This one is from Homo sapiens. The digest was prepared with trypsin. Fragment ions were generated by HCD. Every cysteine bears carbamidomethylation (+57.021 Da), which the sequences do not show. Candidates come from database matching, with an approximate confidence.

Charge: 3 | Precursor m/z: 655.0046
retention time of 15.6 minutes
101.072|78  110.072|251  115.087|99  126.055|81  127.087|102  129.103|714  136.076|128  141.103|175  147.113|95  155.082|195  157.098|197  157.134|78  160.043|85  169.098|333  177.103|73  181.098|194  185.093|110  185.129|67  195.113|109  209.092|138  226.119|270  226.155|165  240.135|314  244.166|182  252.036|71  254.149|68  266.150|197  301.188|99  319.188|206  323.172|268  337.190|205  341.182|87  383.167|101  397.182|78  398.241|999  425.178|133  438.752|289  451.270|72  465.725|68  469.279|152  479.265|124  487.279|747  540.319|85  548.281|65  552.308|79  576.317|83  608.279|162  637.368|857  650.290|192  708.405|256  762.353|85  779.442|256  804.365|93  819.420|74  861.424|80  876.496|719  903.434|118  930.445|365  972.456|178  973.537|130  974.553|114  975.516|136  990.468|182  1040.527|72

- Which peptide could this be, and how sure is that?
  #1 [+42.0106]-GSTHPQPGVSPPAAPAAPGPK, probability 99%

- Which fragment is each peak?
  101.072 = immonium Q, 110.072 = immonium H, 127.087 = int PG-CO, 129.103 = y1-H2O, 141.103 = int PA-CO, 147.113 = y1, 155.082 = int PG, 157.098 = int GV, 169.098 = int PA, 185.093 = int SP, 195.113 = int PP, 226.119 = int PQ, 226.155 = y2-H2O, 240.135 = int PAA, 244.166 = y2, 254.149 = int PGV, 266.150 = int PPA, 301.188 = y3, 319.188 = y7^2, 323.172 = int PQP, 337.190 = int PPAA, 341.182 = int PGVS, 397.182 = a4, 398.241 = y4, 425.178 = b4, 438.752 = y10^2, 469.279 = y5, 479.265 = int PQPGV, 487.279 = y11^2, 540.319 = y6, 637.368 = y7, 650.290 = b6, 708.405 = y8, 779.442 = y9, 804.365 = b8, 876.496 = y10, 903.434 = b9, 972.456 = b10-H2O, 990.468 = b10

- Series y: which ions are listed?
  y1, y2, y3, y4, y5, y6, y7, y8, y9, y10 and y11.

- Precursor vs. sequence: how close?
  Theoretical m/z 655.0059; mass error -2.0 ppm.

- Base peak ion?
  m/z 398.241 is assigned as y4, that is, the last 4 residues (PGPK), charge 1+.